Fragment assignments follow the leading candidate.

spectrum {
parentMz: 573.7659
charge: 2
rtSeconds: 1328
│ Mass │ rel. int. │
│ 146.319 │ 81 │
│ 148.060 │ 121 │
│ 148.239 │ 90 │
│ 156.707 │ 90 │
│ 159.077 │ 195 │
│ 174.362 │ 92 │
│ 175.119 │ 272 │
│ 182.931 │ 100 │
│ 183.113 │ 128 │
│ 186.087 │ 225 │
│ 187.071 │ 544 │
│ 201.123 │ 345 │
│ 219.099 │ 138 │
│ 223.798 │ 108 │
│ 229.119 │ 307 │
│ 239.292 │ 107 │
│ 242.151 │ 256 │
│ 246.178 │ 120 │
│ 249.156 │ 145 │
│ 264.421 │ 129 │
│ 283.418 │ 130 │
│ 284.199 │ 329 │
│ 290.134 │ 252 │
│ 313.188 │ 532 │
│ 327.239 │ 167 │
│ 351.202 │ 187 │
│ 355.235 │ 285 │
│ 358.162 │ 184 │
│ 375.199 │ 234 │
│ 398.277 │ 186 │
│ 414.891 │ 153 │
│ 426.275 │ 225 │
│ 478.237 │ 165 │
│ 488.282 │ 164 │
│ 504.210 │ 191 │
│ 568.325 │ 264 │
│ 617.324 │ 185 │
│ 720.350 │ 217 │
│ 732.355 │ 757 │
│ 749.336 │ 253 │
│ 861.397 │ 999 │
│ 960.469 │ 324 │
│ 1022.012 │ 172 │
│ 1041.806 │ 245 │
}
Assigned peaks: 159.077 -> a2; 175.119 -> y1; 187.071 -> b2; 358.162 -> y6-NH3++; 375.199 -> y3; 488.282 -> y4; 617.324 -> y5; 732.355 -> y6; 861.397 -> y7; 960.469 -> y8
What it could be:
- GEVEDELAER (confident, 99%)
Modified residues: none | Chemical formula: C46H75N13O21 | Calculated mass: 1145.5200 Da | Mass error: -2.4 ppm | Bond coverage: 7 of 9 | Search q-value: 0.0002 | Neutral mass: 1145.517 Da | Order not shown by the fragments: G1-E2, A8-E9

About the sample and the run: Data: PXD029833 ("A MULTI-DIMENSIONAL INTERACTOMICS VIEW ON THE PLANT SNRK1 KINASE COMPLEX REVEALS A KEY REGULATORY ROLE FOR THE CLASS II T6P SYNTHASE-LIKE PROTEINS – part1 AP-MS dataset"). The sample was taken from Arabidopsis thaliana. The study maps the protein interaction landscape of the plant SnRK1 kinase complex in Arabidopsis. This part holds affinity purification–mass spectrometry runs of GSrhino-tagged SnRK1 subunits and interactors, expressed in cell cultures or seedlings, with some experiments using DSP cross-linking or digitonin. Digestion was done with trypsin.